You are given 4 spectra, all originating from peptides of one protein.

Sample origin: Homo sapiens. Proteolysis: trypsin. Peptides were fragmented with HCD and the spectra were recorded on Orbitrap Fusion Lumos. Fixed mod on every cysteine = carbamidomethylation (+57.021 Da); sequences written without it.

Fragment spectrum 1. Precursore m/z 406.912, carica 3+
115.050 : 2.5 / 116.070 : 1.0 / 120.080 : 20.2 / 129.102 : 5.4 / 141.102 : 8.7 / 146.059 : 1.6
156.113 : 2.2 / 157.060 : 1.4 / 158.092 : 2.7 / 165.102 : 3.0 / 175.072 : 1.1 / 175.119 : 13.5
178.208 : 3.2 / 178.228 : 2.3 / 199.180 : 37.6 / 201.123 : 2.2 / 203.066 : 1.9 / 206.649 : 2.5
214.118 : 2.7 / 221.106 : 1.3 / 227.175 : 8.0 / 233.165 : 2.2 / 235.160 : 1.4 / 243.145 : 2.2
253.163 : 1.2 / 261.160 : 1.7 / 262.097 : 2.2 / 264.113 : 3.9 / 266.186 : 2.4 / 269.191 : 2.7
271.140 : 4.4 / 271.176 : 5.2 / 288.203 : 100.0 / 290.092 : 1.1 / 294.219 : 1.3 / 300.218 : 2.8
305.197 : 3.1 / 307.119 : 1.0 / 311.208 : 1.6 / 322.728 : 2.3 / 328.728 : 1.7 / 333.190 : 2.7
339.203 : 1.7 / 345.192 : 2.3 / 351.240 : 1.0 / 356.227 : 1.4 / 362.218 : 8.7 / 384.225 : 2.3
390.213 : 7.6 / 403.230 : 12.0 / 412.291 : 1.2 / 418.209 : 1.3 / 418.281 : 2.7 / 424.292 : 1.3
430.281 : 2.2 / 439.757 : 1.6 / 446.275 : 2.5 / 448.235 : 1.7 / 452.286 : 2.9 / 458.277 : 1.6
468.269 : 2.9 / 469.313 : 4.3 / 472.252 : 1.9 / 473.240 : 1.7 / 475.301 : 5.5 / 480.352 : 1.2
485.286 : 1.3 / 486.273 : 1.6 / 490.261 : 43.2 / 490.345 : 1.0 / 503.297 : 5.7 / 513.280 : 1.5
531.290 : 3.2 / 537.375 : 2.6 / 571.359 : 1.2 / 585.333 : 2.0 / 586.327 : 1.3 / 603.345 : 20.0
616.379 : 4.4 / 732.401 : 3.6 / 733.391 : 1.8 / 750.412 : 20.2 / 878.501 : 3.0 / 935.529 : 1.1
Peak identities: y1 +R at 175.119, y2 +L at 288.203, y3 +D at 403.230, y4 +S at 490.261, y5 +L at 603.345, y6 +F at 750.412, b2 +LI at 227.175, b3 +K[+114.0429] at 469.313, b3^2 at 235.160, b4 +F at 616.379, y1-NH3 at 158.092, y2-NH3 at 271.176, y4-H2O at 472.252, y5-H2O at 585.333, y6-H2O at 732.401, y6-NH3 at 733.391, b3-NH3 at 452.286, b5-H2O^2 at 356.227, a2 at 199.180, internal SD-CO at 175.072, internal LS at 201.123, internal SD at 203.066, internal FL-CO at 233.165, internal FL at 261.160, internal K[+114.0429]F-CO at 362.218, internal K[+114.0429]F at 390.213, internal IK[+114.0429]F at 503.297, imm. F at 120.080
Best match: LIK[+114.0429]FLSDLR (confident)

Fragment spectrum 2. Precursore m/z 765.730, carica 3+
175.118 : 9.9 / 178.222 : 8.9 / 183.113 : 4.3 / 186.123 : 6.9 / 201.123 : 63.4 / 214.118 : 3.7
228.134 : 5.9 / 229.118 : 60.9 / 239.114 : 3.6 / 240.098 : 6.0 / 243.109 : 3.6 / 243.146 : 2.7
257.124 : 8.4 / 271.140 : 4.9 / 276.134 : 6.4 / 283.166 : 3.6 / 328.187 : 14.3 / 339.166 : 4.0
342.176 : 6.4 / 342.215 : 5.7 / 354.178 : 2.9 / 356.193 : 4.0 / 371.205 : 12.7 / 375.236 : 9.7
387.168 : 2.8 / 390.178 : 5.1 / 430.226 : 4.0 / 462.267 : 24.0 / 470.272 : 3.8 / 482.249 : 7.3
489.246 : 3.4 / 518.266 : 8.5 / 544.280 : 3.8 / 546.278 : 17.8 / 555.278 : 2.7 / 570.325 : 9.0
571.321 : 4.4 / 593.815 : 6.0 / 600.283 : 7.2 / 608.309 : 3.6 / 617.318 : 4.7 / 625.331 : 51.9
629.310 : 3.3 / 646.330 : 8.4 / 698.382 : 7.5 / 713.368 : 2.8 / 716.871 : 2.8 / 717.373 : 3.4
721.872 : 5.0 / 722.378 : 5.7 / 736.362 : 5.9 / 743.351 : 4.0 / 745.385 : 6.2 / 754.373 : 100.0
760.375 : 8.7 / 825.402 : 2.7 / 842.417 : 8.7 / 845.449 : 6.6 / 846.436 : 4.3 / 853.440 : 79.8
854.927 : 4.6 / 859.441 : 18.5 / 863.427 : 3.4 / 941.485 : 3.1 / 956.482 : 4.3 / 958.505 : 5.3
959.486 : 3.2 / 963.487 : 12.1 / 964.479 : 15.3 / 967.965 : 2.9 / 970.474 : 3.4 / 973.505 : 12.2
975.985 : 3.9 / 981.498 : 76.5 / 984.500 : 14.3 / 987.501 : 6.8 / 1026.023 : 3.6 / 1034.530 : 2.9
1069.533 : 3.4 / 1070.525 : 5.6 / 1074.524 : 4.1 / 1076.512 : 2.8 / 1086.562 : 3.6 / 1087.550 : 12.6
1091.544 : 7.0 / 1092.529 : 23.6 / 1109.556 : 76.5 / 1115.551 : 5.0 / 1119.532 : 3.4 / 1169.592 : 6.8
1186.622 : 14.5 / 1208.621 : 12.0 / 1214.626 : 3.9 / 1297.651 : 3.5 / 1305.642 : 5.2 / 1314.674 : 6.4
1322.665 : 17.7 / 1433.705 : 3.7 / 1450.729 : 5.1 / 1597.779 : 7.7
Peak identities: y1 +R at 175.118, y3 +SI at 375.236, y4 +S at 462.267, y5 +Y at 625.331, y6 +E at 754.373, y7 +V at 853.440, y8 +Q at 981.498, y9 +Q at 1109.556, y9^2 at 555.278, y10 +V at 1208.621, y11 +N at 1322.665, y12 +Q at 1450.729, y13 +F at 1597.779, y14^2 +Q at 863.427, y15^2 +K[+114.0429] at 984.500, b2 +DL at 229.118, b3 +V at 328.187, b4 +K[+114.0429] at 570.325, b5 +Q at 698.382, b6 +F at 845.449, b7 +Q at 973.505, b8 +N at 1087.550, b8^2 at 544.280, b9 +V at 1186.622, b9^2 at 593.815, b10 +Q at 1314.674, b11^2 +Q at 721.872, y5-NH3 at 608.309, y6-H2O at 736.362, y8-H2O at 963.487, y8-NH3 at 964.479, y8-H2O^2 at 482.249, y9-H2O at 1091.544, y9-NH3 at 1092.529, y9-H2O^2 at 546.278, y11-NH3 at 1305.642, y12-NH3 at 1433.705, y15-NH3^2 at 975.985, b7-NH3 at 956.482, b8-H2O at 1069.533, b8-NH3 at 1070.525, b9-NH3 at 1169.592, b10-NH3 at 1297.651, a2 at 201.123, internal NV-CO at 186.123, internal NV at 214.118, internal VQ at 228.134, internal QN at 243.109, internal QQ at 257.124, internal QF at 276.134, internal QNV at 342.176, internal VK[+114.0429] at 342.215, internal VQQ at 356.193, internal K[+114.0429]Q at 371.205, internal FQN at 390.178, internal VK[+114.0429]Q at 470.272, internal FQNV at 489.246, internal K[+114.0429]QFQ at 646.330, b11^2+i at 722.378
Best match: DLVK[+114.0429]QFQNVQQVEYSSIR (confident)

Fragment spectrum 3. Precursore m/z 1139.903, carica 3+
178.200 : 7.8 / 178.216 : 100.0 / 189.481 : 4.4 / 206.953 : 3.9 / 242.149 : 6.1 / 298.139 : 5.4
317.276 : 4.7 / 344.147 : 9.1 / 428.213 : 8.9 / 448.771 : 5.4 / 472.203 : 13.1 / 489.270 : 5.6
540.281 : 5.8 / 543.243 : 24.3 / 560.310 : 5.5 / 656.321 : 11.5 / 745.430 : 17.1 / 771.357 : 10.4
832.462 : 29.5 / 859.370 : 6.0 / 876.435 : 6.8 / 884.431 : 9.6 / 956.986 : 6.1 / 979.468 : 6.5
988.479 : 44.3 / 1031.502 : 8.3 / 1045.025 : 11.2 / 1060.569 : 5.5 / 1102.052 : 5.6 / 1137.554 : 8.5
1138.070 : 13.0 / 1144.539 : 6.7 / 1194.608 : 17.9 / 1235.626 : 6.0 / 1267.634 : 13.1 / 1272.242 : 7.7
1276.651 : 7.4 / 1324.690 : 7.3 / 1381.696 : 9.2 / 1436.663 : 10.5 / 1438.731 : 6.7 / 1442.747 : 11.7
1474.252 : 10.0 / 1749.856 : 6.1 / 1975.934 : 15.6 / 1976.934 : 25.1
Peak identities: y6 at 745.430, y7 +S at 832.462, y9 +EV at 1060.569, y11 +SE at 1276.651, y12 +C at 1436.663, y14 +AK[+114.0429] at 1749.856, y16 +PE at 1975.934, y16^2 at 988.479, y17^2 +L at 1045.025, y18^2 +N at 1102.052, y19^2 +A at 1137.554, y21^2 +FL at 1267.634, y23^2 +DI at 1381.696, b3 +DDI at 344.147, b4 +Q at 472.203, b5 +A at 543.243, b6 +L at 656.321, b7 +D at 771.357, b8 +I at 884.431, b9 +F at 1031.502, b13 at 1442.747, y16-H2O^2 at 979.468, internal IQ at 242.149, internal PEA at 298.139, internal DIQA at 428.213, internal LDIF at 489.270, internal PEAK[+114.0429] at 540.281, y16+i at 1976.934
Best match: DDIQALDIFLANLPEAK[+114.0429]CSEEVSPM[+15.9949]QLIK (confident)

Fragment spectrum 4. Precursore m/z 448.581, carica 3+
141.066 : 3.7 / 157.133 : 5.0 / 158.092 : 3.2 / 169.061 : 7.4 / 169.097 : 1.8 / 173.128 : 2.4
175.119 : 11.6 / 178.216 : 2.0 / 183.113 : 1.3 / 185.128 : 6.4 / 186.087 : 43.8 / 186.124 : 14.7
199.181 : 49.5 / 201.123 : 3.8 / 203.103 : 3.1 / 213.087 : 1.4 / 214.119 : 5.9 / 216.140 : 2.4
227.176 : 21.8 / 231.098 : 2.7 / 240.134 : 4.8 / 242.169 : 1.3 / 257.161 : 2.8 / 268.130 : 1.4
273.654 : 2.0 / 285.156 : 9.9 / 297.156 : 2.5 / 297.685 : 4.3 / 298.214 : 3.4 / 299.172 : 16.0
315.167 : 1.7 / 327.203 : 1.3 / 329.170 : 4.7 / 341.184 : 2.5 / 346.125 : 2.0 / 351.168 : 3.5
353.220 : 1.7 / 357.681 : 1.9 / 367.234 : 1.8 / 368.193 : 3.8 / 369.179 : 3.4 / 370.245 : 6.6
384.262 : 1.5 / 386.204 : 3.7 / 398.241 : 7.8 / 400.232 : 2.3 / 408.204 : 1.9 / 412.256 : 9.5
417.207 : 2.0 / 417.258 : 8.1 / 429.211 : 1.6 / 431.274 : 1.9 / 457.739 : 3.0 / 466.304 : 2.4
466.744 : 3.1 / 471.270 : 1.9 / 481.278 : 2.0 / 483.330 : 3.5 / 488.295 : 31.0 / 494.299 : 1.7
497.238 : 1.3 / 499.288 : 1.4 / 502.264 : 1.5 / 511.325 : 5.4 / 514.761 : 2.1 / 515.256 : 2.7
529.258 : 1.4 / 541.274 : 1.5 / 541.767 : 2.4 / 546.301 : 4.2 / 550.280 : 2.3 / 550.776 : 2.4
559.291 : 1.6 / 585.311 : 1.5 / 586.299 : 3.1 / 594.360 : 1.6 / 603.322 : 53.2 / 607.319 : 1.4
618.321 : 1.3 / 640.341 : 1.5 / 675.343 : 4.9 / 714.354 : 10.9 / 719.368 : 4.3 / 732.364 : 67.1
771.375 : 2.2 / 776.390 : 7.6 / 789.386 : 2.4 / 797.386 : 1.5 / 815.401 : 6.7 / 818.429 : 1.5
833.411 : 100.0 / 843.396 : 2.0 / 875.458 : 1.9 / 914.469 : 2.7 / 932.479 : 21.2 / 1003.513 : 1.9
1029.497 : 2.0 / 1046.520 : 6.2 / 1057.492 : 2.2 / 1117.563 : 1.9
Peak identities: y1 +R at 175.119, y2 +K[+114.0429] at 417.258, y3 +A at 488.295, y4 +D at 603.322, y5 +E at 732.364, y6 +T at 833.411, y6^2 at 417.207, y7 +V at 932.479, y7^2 at 466.744, y8 +N at 1046.520, y9 +A at 1117.563, b2 +IL at 227.176, b3 +A at 298.214, b4 +N at 412.256, b5 +V at 511.325, b10^2 at 585.311, y1-NH3 at 158.092, y2-NH3 at 400.232, y3-NH3 at 471.270, y4-NH3 at 586.299, y5-H2O at 714.354, y5-H2O^2 at 357.681, y6-H2O at 815.401, y6-H2O^2 at 408.204, y7-H2O at 914.469, y7-H2O^2 at 457.739, y8-NH3 at 1029.497, y8-H2O^2 at 514.761, y8-NH3^2 at 515.256, y9-H2O^2 at 550.280, y9-NH3^2 at 550.776, y10-NH3^2 at 607.319, b5-NH3 at 494.299, b6-H2O at 594.360, a2 at 199.181, a4 at 384.262, a5 at 483.330, internal LA-CO at 157.133, internal VT-CO at 173.128, internal VT-H2O at 183.113, internal LA at 185.128, internal AN at 186.087, internal NV-CO at 186.124, internal VT at 201.123, internal TE-CO at 203.103, internal TE-H2O at 213.087, internal NV at 214.119, internal TE at 231.098, internal ANV at 285.156, internal NVT-H2O at 297.156, internal LAN at 299.172, internal NVT at 315.167, internal TED at 346.125, internal ANVT at 386.204, internal LANV at 398.241, internal DAK[+114.0429] at 429.211
Best match: ILANVTEDAK[+114.0429]R (confident)

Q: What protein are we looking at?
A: E3 ubiquitin-protein ligase RNF213 (RNF213, Q63HN8).